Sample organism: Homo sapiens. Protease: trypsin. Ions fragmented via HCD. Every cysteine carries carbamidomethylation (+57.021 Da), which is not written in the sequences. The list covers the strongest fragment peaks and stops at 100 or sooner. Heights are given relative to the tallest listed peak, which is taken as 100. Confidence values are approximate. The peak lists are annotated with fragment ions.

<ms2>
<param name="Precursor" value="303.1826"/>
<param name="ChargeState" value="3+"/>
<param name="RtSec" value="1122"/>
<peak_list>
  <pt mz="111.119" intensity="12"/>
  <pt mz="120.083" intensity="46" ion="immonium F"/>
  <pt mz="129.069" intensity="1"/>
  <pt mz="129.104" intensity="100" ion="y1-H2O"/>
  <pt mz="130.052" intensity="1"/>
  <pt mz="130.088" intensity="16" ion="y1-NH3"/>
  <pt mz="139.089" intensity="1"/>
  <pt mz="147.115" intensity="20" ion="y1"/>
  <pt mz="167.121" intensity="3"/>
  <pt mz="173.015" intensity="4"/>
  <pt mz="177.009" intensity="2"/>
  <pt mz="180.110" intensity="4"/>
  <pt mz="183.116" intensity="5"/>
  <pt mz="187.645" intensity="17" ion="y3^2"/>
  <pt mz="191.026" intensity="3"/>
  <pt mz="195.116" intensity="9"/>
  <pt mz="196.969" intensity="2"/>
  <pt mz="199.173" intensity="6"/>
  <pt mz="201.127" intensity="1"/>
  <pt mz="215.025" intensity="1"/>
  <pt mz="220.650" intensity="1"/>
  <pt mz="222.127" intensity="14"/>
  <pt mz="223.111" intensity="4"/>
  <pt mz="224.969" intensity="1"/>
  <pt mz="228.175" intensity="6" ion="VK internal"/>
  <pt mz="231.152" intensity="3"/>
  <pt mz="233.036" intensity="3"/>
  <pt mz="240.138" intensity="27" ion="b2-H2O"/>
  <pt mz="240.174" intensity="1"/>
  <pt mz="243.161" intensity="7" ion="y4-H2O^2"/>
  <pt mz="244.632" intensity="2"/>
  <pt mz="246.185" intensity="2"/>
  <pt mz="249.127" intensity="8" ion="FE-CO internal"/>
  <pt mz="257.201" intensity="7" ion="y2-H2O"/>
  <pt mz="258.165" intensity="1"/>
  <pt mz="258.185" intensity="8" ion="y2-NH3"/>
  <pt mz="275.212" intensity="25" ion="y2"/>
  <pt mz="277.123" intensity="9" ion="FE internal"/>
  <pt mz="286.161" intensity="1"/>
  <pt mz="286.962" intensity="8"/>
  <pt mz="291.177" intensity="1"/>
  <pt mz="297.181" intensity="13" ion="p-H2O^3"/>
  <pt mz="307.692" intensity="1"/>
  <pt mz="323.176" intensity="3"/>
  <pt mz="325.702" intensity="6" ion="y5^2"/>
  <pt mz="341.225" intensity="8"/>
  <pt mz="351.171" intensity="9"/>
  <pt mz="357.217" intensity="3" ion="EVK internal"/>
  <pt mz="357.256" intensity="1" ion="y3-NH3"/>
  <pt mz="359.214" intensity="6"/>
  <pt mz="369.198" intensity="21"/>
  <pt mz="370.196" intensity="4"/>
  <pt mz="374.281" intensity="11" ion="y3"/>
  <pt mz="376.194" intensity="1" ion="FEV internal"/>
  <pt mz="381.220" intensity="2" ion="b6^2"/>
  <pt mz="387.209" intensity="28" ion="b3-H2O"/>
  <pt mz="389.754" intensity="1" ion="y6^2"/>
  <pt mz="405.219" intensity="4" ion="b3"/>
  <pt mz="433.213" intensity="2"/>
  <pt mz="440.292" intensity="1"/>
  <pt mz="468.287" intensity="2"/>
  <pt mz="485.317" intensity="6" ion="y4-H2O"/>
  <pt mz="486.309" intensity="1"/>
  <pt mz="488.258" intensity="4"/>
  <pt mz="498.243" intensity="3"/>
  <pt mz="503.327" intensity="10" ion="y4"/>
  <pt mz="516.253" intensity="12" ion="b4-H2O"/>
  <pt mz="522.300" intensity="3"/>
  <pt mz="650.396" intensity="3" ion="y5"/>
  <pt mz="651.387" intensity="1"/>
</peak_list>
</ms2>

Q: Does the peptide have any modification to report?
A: Modifications to report: none.

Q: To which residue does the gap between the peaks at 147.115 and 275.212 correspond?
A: The difference is 128.097, which corresponds to lysine (K), residue mass 128.095.

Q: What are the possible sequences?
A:
* EKFEVKK, probability 0.99

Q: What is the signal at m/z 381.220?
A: It is b6^2 at m/z 381.220: the first 6 residues (EKFEVK), charge 2+.

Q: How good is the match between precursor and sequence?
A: We calculate m/z 303.1798, so the error is +9.3 ppm.

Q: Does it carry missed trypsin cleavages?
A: Yes, 2: after K2 and K6.

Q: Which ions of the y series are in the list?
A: y1, y2, y3, y4, y5 and y6.